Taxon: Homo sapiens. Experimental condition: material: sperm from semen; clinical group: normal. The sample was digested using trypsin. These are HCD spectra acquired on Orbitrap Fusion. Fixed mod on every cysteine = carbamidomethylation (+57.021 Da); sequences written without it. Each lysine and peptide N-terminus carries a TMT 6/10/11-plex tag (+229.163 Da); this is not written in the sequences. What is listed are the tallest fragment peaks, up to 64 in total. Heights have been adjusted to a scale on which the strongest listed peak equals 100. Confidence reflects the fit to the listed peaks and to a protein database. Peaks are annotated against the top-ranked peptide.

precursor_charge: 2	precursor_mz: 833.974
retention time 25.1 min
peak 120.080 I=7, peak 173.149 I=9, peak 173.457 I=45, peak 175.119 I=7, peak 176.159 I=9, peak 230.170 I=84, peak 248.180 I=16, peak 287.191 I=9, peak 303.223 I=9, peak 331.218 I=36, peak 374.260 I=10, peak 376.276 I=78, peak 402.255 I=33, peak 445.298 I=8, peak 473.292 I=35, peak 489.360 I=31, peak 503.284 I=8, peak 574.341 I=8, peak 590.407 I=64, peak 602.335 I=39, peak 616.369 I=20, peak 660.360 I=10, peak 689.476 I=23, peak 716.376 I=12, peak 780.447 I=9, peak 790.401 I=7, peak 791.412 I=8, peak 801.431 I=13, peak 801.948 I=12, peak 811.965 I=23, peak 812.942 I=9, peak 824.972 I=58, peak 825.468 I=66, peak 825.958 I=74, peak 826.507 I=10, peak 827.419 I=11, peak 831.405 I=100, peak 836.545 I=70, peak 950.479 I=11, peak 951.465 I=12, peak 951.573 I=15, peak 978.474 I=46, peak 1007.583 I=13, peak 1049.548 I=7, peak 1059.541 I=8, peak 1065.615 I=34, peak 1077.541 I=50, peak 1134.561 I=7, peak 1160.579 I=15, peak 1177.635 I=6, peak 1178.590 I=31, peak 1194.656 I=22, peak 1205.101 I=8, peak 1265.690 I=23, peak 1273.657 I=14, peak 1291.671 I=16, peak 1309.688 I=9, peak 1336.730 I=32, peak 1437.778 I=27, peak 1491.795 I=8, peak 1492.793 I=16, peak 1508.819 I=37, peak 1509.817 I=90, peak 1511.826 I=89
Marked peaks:
120.080,imm F
230.170,tag ion
303.223,a1
331.218,b1
374.260,a2
376.276,y1
402.255,b2
445.298,a3
473.292,b3
489.360,y2
574.341,a4
590.407,y3
602.335,b4
660.360,y10-NH3++
689.476,y4
716.376,b5
824.972,parent-H2O++
825.468,parent-NH3++
831.405,b6
836.545,y5
950.479,a7
951.573,y6
978.474,b7
1049.548,a8
1065.615,y7
1077.541,b8
1160.579,b9-H2O
1177.635,y8-NH3
1178.590,b9
1194.656,y8
1265.690,y9
1273.657,b10-H2O
1291.671,b10
1336.730,y10
Rank 1: TAAENDFVTLK - confident, 99%
Elemental formula: C69[13C]8H125N15[15N]2O23 | Calculated mass: 1665.9343 Da | Matched intensity: 64% | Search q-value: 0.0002 | Organism: Homo sapiens | Order not fixed by the main ion series: none